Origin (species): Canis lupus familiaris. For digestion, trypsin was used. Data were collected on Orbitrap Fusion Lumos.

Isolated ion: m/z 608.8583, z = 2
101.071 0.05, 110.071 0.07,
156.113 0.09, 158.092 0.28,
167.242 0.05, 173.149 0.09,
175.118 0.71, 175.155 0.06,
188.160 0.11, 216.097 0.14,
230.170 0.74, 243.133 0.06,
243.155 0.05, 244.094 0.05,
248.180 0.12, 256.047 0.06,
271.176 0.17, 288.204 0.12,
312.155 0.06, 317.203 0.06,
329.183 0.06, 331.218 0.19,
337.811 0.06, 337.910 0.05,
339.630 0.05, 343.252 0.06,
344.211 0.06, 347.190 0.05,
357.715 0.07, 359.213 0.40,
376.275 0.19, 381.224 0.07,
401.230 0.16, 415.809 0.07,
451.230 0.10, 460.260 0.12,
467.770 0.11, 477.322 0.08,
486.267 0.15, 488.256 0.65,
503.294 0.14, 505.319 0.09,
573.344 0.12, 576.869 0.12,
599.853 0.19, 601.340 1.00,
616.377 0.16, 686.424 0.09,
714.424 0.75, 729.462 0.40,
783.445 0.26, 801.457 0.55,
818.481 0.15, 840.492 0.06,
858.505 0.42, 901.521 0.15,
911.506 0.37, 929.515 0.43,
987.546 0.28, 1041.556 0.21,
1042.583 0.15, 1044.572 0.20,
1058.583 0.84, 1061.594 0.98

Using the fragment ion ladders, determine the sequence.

The precursor at m/z 608.8583 with charge 2+ has a neutral mass of 1215.702 Da.

The y series is read from the C-terminus and starts from water plus a proton (19.018):
y1 175.118: +156.100 = R
y2 288.204: +113.086 = L/I
y4 503.294: +215.090 = a gap, perhaps N + T, or Q + S
y5 616.377: +113.083 = L/I
y6 729.462: +113.085 = L/I
y7 858.505: +129.043 = E
MH+ minus the last y ion: 358.20 = E with the terminal +229.16

The b ions, taken from the N-terminus, build up from a proton (1.007):
b1 359.213: +358.206 = E with the terminal +229.16
b2 488.256: +129.043 = E
b3 601.340: +113.084 = L/I
b4 714.424: +113.084 = L/I
b5 801.457: +87.033 = S
b6 929.515: +128.058 = Q
Beyond the last b ion, up to the whole peptide (MH+, less water): 269.18 = a gap, perhaps L/I + R

This spectrum was matched to (tmt)-EELLSQIR, which has a computed mass of 1215.703 Da. The steps do not tell L from I, so the letters chosen there are not shown by the ladders.

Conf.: probable, 95%
Peak labels: 175.118 y1 +R; 288.204 y2 +I; 503.294 y4 +SQ; 616.377 y5 +L; 729.462 y6 +L; 858.505 y7 +E; 359.213 b1 +(tmt)-E; 488.256 b2 +E; 601.340 b3 +L; 714.424 b4 +L; 801.457 b5 +S; 929.515 b6 +Q; 158.092 y1-NH3; 271.176 y2-NH3; 486.267 y4-NH3; 840.492 y7-H2O; 783.445 b5-H2O; 911.506 b6-H2O; 331.218 a1; 460.260 a2; 573.344 a3; 686.424 a4; 901.521 a6; 599.853 p-H2O++; 216.097 int(SQ); 243.133 int(EL); 329.183 int(LSQ); 101.071 imm Q; 230.170 intact tag